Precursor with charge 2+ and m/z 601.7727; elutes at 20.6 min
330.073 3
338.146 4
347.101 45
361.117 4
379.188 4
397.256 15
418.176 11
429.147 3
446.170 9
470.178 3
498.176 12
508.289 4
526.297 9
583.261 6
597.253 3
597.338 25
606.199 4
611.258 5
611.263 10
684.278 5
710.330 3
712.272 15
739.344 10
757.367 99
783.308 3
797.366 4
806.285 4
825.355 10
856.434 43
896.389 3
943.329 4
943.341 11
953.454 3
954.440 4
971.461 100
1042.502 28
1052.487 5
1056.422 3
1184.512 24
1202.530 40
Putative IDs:
* C[+57.0215]ADVC[+57.0215]AEHLK - 0.99
Modified residues: carbamidomethylation on C1 and carbamidomethylation on C5; Theoretical neutral mass: 1201.5220 Da; Cleavages seen: 9 of 9; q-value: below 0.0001; Observed mass: 1201.531 Da; Residues whose order the peaks leave open: none
Interpreted peaks: 971.461 [y8], 757.367 [y6], 347.101 [b3], 856.434 [y7], 1202.530 [parent], 1042.502 [y9], 597.338 [y5], 397.256 [y3], 498.176 [internal-C[+57.0215]AEH], 418.176 [a4], 943.341 [b8], 446.170 [b4], 526.297 [y4], 508.289 [y4-H2O], 338.146 [internal-AEH], 806.285 [b7], 606.199 [b5], 361.117 [internal-C[+57.0215]AE], 379.188 [y6²⁺], 954.440 [y8-NH3], 1056.422 [b9], 953.454 [y8-H2O]

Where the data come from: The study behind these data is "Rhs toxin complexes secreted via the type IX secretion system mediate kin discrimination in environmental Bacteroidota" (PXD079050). The specimen is from Chryseobacterium nematophagum. Recorded for this sample: material: culture supernatant (secreted proteins); time: overnight culture; extract: TCA precipitation. Proteins were subjected to digestion with trypsin. Instrument for these spectra: timsTOF HT.